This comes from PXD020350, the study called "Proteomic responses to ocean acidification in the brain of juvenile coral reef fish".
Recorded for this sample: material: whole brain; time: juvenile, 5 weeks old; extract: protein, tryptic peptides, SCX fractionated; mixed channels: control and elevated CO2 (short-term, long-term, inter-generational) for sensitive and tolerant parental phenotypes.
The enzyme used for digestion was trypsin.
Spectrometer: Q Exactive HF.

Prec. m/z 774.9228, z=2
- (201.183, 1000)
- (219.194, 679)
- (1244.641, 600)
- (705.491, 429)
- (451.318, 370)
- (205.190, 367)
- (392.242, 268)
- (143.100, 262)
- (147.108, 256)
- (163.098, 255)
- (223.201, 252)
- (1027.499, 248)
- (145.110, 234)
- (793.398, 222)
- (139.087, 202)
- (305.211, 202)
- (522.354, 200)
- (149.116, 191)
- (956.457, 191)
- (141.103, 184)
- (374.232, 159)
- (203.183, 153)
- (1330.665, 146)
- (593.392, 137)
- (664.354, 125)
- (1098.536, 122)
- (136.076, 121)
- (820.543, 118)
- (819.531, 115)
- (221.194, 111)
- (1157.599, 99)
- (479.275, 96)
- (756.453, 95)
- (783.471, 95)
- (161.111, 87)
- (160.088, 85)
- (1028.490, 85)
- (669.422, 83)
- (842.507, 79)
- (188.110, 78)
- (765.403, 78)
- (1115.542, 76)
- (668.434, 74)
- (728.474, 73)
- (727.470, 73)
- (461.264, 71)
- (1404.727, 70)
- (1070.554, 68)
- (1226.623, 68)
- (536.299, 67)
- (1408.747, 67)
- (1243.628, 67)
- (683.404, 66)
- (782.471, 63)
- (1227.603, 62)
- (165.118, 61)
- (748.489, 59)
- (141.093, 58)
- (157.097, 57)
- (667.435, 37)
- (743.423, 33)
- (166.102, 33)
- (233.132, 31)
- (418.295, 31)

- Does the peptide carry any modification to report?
  Yes. Modification list: an iTRAQ 8-plex tag on the N-terminus and an iTRAQ 8-plex tag on K9.

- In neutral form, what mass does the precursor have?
  (m/z − 1.00728) × 2 = 1547.831 Da.

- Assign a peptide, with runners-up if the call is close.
  1. [+304.2054]-SSGQEYAAK[+304.2054] (99%)

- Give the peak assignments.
  451.318 -> y1, 392.242 -> b1, 1027.499 -> b7, 793.398 -> b5, 305.211 -> whole tag, 522.354 -> y2, 956.457 -> b6, 593.392 -> y3, 664.354 -> b4, 1098.536 -> b8, 136.076 -> Y immonium, 1157.599 -> y8, 479.275 -> b2, 756.453 -> y4, 765.403 -> a5, 461.264 -> b2-H2O, 536.299 -> b3

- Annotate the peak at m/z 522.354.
  m/z 522.354 = y2; the last 2 residues (AK), charge 1+.

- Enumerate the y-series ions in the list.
  y1, y2, y3, y4 and y8.